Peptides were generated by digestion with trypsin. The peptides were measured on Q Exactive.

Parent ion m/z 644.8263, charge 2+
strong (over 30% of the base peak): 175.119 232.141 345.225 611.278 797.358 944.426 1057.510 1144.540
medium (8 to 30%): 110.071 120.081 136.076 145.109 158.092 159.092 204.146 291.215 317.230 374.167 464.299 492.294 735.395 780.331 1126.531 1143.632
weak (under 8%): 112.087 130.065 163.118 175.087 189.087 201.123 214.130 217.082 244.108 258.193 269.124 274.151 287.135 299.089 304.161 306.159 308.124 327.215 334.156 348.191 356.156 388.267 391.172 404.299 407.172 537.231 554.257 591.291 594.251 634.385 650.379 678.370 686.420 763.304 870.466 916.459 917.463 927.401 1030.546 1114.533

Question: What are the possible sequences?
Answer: [iTRAQ4plex]-SLFWGYSER, probability 99%

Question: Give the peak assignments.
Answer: 112.087 imm. R-NH3, 120.081 imm. F, 136.076 imm. Y, 145.109 whole tag, 158.092 y(1)-NH3, 159.092 imm. W, 175.119 y(1), 189.087 internal-SE-CO, 204.146 a(1), 217.082 internal-SE, 232.141 b(1), 244.108 internal-WG, 287.135 y(2)-NH3, 304.161 y(2), 306.159 internal-FW-CO, 308.124 internal-GYS, 317.230 a(2), 327.215 b(2)-H2O, 334.156 internal-FW, 345.225 b(2), 374.167 y(3)-NH3, 407.172 internal-WGY, 464.299 a(3), 492.294 b(3), 537.231 y(4)-NH3, 554.257 y(4), 594.251 y(5)-NH3, 611.278 y(5), 650.379 a(4), 678.370 b(4), 735.395 b(5), 780.331 y(6)-NH3, 797.358 y(6), 927.401 y(7)-NH3, 944.426 y(7), 1057.510 y(8), 1114.533 b(8)

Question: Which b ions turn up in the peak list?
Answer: b1, b2, b3, b4, b5 and b8.

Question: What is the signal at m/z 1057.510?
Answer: The signal at m/z 1057.510 is annotated y(8): the last 8 residues (LFWGYSER), charge 1+.